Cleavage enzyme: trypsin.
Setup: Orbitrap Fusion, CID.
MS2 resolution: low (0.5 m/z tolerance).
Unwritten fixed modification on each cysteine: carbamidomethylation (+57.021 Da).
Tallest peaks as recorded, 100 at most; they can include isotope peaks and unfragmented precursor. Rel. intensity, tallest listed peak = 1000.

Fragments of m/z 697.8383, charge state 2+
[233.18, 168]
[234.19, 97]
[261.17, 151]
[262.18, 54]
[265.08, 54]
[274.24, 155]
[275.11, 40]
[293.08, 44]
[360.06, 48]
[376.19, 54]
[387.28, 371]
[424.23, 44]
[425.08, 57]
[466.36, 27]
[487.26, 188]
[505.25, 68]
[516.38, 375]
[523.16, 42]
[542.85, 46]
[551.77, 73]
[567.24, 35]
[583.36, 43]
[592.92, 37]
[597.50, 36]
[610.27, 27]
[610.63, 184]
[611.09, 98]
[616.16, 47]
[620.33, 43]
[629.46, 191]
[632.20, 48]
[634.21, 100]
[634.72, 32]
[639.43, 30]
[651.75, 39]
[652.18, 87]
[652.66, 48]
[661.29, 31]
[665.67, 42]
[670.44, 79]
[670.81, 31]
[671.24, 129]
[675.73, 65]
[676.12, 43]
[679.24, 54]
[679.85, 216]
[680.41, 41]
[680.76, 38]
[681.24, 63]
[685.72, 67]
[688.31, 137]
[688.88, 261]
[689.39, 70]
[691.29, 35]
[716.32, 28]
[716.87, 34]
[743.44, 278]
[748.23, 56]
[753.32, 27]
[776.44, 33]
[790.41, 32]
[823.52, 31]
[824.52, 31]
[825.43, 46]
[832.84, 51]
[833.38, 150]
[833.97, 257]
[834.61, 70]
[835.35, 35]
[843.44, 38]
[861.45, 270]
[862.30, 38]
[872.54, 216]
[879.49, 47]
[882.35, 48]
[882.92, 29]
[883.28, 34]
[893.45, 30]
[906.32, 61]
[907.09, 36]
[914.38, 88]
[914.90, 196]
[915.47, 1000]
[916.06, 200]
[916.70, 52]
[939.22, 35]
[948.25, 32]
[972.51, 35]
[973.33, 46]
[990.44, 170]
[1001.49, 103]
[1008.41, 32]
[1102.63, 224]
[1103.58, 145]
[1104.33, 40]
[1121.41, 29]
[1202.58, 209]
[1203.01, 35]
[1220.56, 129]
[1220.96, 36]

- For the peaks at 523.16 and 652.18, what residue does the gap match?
  The distance between the peaks is 129.02, which fits the residue mass of glutamate (E), 129.04.

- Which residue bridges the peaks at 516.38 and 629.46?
  A difference of 113.08 is observed; it matches leucine or isoleucine (L/I), residue mass 113.08.

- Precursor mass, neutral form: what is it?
  Subtract 1.00728 from the m/z and multiply the result by 2: 1393.662 Da.

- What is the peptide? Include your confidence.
  EYTEENLELVR - 0.99

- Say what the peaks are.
  274.24 is y_2 +VR | 387.28 is y_3 +L | 516.38 is y_4 +E | 629.46 is y_5 +L | 743.44 is y_6 +N | 872.54 is y_7 +E | 1001.49 is y_8 +E | 1102.63 is y_9 +T | 293.08 is b_2 +EY | 523.16 is b_4 +TE | 652.18 is b_5 +E | 879.49 is b_7 +NL | 1008.41 is b_8 +E | 1220.56 is b_10 +LV | 376.19 is b_3-18 | 505.25 is b_4-18 | 634.21 is b_5-18 | 748.23 is b_6-18 | 861.45 is b_7-18 | 990.44 is b_8-18 | 1202.58 is b_10-18 | 265.08 is a_2 | 688.88 is p-18^2+

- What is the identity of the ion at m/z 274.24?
  Ion y_2 is the peak at m/z 274.24: the last 2 residues (VR), charge 1+.

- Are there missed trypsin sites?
  No, none.

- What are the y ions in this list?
  y2, y3, y4, y5, y6, y7, y8 and y9.

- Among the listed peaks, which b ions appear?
  b2, b4, b5, b7, b8 and b10.